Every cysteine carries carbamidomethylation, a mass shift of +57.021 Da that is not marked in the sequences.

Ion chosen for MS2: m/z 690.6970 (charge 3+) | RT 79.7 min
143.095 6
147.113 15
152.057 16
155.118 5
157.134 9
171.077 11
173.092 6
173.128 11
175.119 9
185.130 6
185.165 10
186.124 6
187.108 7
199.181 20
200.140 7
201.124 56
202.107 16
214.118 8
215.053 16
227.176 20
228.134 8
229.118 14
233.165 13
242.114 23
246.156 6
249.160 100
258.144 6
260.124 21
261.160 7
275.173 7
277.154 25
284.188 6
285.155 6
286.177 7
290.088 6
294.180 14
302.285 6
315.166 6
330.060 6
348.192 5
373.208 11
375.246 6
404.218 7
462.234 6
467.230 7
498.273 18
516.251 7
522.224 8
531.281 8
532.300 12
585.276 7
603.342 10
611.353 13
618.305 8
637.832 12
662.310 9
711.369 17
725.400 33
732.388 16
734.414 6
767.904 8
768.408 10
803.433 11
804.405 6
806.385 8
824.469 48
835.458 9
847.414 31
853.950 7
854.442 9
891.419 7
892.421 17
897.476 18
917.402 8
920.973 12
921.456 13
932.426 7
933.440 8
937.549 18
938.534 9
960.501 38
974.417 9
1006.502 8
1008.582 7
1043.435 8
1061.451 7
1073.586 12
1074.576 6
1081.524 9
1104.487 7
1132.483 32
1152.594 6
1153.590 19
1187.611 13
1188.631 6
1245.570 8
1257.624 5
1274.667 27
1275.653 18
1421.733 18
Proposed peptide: YLSTALFSNILDEAKEQK 99%
Precursor error: +0.5 ppm | Matched intensity: 39% | Cleavages seen: 16 of 17 | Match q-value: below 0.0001 | Source protein: Cysteine synthase (CYS, D7G5F6) | Position in protein: 325-342 | Protein's organism: Ectocarpus siliculosus
Peaks accounted for:
mz,ion
147.113,y1
242.114,int(STA-H2O)
249.160,a2
258.144,y2-NH3
260.124,int(STA)
275.173,y2
277.154,b2
286.177,int(TAL)
315.166,int(SNI)
348.192,int(LFS)
373.208,int(LSTA)
404.218,y3
462.234,int(LFSN)
532.300,y4
603.342,y5
637.832,y11++
711.369,y12++
732.388,y6
767.904,y13++
768.408,y13++ iso1
803.433,y14++
847.414,y7
853.950,y15++
897.476,y16++
960.501,y8
1073.586,y9
1187.611,y10
1257.624,y11-NH3
1274.667,y11
1421.733,y12
Probable co-eluting peptide: DLSNRDSEGSALVNLGFFK/3 at m/z 690.35, with b2 229.118, y2 294.180, y4 498.273, y5 611.353, y6 725.400, y7 824.469, b8 917.402, y8 937.549, b9 974.417, b10 1061.451, b11 1132.483, b12 1245.570

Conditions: Species of origin: Ectocarpus siliculosus. Experimental condition: strain: Ec32; material: histones from isolated nuclei; extract: acid-extracted histones, SDS-PAGE gel band, protease digest. The proteins underwent trypsin digestion. Spectra were acquired by HCD fragmentation; the instrument was Q Exactive HF-X.